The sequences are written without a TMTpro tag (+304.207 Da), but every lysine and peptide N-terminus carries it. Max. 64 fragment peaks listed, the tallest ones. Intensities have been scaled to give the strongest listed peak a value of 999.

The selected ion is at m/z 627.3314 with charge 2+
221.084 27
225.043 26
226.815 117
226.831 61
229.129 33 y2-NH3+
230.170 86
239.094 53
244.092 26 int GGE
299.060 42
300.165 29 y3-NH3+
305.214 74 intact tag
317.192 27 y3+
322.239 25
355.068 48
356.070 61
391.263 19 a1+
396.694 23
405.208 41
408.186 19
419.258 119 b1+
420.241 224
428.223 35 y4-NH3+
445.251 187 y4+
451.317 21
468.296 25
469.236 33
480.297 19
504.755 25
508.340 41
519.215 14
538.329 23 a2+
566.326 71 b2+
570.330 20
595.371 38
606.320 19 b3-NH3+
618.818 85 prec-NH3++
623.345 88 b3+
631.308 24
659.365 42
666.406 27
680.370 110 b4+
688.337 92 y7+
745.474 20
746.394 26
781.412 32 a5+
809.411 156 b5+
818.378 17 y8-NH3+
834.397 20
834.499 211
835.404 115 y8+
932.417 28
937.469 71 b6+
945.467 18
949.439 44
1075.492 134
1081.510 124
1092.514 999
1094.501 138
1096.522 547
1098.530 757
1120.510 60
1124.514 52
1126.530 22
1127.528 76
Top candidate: NFGGEQAAR
Confidence in the match: high
Also possible: none found
Molecular formula: C47[13C]7H85N15[15N]2O17
Calculated mass: 1252.6485 Da
Precursor mass error: -0.2 ppm
Share of listed intensity explained: 24%
Bonds covered: 6 of 8
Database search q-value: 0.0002

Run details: Digestion of the proteins employed trypsin. What were the spectra measured on? Orbitrap Fusion Lumos.